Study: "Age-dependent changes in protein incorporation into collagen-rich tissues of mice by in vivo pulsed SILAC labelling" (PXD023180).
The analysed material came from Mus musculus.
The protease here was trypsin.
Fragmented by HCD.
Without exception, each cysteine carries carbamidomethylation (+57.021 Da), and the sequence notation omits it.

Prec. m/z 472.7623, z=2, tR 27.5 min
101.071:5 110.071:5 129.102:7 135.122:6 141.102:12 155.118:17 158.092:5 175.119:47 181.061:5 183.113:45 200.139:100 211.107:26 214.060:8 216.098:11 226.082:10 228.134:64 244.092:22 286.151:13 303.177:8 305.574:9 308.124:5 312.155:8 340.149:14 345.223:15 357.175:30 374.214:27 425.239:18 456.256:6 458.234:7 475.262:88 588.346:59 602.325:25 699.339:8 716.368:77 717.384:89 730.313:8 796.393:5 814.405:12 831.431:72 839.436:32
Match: INELTAQR - very high, 99%
Modifications: none | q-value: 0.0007 | Peptide ends: one end was not made by the enzyme | Stretches of unproven order: none
Identified fragments: y1 = 175.119, y2 = 303.177, y3 = 374.214, y4 = 475.262, y5 = 588.346, y6 = 717.384, y7 = 831.431, b2 = 228.134, b3 = 357.175, y1-NH3 = 158.092, y2-NH3 = 286.151, y4-NH3 = 458.234, y7-NH3 = 814.405, b2-NH3 = 211.107, b3-NH3 = 340.149, a2 = 200.139, int(NE-CO) = 216.098, int(NE-H2O) = 226.082, int(NE) = 244.092, Q immonium = 101.071